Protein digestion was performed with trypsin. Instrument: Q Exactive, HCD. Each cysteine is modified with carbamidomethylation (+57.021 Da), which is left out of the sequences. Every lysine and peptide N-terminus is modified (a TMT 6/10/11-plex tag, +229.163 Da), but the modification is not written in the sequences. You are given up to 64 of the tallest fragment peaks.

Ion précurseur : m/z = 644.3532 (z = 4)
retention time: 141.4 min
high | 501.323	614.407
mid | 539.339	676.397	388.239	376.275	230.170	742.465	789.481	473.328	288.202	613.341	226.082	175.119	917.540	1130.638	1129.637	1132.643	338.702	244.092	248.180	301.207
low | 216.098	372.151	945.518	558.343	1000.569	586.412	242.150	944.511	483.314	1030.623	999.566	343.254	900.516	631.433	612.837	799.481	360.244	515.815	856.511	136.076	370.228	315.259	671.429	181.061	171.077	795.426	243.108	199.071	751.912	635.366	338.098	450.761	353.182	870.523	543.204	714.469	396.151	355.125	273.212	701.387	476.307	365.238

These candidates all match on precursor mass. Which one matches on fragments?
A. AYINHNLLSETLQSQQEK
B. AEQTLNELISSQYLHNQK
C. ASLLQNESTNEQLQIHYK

Candidate C, ASLLQNESTNEQLQIHYK.

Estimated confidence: high
Fragment assignments:
- Y immonium, 136.08
- internal TN, 216.10
- internal NE-H2O, 226.08
- tag ion, 230.17
- internal LQ, 242.15
- internal QN, 243.11
- internal NE, 244.09
- a1, 273.21
- b1, 301.21
- y3 2+, 338.70
- a2, 360.24
- b2-H2O, 370.23
- internal QNE, 372.15
- y1, 376.28
- b2, 388.24
- y5-NH3 2+, 450.76
- a3, 473.33
- b3-H2O, 483.31
- b3, 501.32
- y6 2+, 515.82
- y2, 539.34
- a4, 586.41
- b4, 614.41
- y8-H2O 2+, 635.37
- y3, 676.40
- y9 2+, 701.39
- a5, 714.47
- b5, 742.47
- y10 2+, 751.91
- y4, 789.48
- y11 2+, 795.43
- b6, 856.51
- y5-NH3, 900.52
- y5, 917.54
- y6, 1030.62
Probably mixed in: ISQLQAELR (2+), giving y1 175.12, y2 288.20, b3 558.34, b4 671.43, b5 799.48, b6 870.52, y8 944.51, b7 999.57